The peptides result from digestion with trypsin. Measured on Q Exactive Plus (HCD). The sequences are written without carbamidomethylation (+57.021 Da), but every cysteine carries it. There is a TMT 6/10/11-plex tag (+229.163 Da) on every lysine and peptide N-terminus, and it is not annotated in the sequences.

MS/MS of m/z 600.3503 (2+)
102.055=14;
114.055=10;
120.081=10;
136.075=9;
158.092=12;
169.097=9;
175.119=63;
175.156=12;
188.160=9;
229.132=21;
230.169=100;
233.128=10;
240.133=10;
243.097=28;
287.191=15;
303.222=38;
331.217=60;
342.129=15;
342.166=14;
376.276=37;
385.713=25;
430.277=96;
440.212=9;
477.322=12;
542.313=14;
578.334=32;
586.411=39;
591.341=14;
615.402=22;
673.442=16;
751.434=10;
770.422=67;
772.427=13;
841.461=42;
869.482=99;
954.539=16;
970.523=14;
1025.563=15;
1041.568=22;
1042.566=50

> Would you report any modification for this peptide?
No modification to report.

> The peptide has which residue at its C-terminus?
Arginine (R)

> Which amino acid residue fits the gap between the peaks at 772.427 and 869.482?
The gap amounts to 97.055; the matching residue is proline (P) at residue mass 97.053.

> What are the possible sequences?
TPNLDALAR (99%)

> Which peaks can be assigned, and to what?
230.17 tag ion | 869.48 y8 | 430.28 y4 | 770.42 b5 | 175.12 y1 | 331.22 b1 | 841.46 b6 | 303.22 a1 | 229.13 y2-17 | 954.54 b7 | 542.31 b3 | 591.34 precursor-18^2 | 772.43 y7 | 158.09 y1-17 | 440.21 PNLD internal

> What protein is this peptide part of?
N-sulfoglucosamine sulfohydrolase (SGSH, A0A8V1AHD9), residues 121 to 129.

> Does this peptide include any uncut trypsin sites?
No missed cleavages.